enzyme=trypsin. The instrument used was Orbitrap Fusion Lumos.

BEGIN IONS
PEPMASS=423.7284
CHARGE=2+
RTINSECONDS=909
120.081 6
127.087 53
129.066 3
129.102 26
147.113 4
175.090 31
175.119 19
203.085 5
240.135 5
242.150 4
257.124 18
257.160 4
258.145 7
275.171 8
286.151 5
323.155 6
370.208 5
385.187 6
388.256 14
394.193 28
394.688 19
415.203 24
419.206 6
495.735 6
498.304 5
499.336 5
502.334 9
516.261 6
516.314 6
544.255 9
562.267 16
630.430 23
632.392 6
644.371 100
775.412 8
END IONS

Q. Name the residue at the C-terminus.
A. K, that is, lysine.

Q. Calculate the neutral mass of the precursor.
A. 845.442 Da, i.e. (m/z − 1.00728) × 2.

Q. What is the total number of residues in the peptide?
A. Number of residues: 8.

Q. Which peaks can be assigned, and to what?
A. 147.113: y1, 275.171: y2, 388.256: y3, 516.314: y4, 644.371: y6, 775.412: y7, 203.085: b2, 129.102: y1-H2O, 257.160: y2-H2O, 258.145: y2-NH3, 498.304: y4-H2O, 175.090: a2, 257.124: int(GAQ), 370.208: int(QIQ)

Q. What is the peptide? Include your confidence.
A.
#1 AMGAQIQK (confidence 0.99)